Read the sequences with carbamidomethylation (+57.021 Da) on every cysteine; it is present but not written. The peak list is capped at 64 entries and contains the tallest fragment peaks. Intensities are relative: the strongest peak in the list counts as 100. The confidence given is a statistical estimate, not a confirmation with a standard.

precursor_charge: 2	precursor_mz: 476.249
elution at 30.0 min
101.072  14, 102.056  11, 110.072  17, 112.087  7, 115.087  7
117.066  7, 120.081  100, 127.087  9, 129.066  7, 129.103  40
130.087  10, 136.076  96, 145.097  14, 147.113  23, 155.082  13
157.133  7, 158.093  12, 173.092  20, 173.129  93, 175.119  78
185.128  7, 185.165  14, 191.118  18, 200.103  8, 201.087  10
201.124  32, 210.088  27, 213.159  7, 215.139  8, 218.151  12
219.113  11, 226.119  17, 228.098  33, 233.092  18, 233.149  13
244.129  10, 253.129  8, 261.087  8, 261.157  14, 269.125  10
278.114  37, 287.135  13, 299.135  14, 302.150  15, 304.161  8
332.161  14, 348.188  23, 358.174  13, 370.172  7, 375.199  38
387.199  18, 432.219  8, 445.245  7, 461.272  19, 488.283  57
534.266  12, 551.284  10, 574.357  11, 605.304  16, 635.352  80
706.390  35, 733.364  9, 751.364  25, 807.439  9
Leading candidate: GSTAFLAER - 99%
Mods: none | Share of listed intensity explained: 38% | Cleavages seen: 7 of 8 | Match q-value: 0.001 | Observed mass: 950.483 Da
Fragment assignments: E immonium (102.056) | R-NH3 immonium (112.087) | a2 (117.066) | F immonium (120.081) | y1-NH3 (158.093) | y1 (175.119) | b3-H2O (228.098) | y2-NH3 (287.135) | b4-H2O (299.135) | y2 (304.161) | y3-NH3 (358.174) | y3 (375.199) | y4 (488.283) | y5 (635.352) | y6 (706.390) | y7 (807.439)

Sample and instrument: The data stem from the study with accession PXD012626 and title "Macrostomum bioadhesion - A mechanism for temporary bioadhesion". Sample source (organism): Macrostomum lignano. Sample conditions: strain: DV1; material: tail tissue; extract: deglycosylated. Enzyme used for proteolysis: trypsin. Tandem mass spectra were obtained on Q Exactive by means of HCD fragmentation.